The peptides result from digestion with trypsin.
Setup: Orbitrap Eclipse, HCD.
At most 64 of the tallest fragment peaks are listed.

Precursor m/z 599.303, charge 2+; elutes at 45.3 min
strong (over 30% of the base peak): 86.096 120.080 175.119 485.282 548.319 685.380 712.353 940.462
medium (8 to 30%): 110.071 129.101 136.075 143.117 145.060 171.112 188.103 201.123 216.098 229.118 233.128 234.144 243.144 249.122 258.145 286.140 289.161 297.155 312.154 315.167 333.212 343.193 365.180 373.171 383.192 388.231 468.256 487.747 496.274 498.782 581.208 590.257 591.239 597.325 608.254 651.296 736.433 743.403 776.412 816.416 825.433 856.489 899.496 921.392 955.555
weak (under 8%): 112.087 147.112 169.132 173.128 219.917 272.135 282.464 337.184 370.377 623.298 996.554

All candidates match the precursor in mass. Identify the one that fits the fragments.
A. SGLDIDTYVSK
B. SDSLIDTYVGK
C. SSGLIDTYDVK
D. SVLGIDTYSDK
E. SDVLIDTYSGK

The answer is A. Ion matches (b and y): 11 for A, 1 for B, 1 for C, 1 for D and 1 for E.

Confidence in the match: 0.99
Assignments: 86.10 (imm. L/I) | 129.10 (y(1)-H2O) | 136.08 (imm. Y) | 145.06 (b(2)) | 147.11 (y(1)) | 234.14 (y(2)) | 258.15 (b(3)) | 286.14 (int(GLD)) | 333.21 (y(3)) | 373.17 (b(4)) | 496.27 (y(4)) | 597.33 (y(5)) | 712.35 (y(6)) | 825.43 (y(7)) | 940.46 (y(8))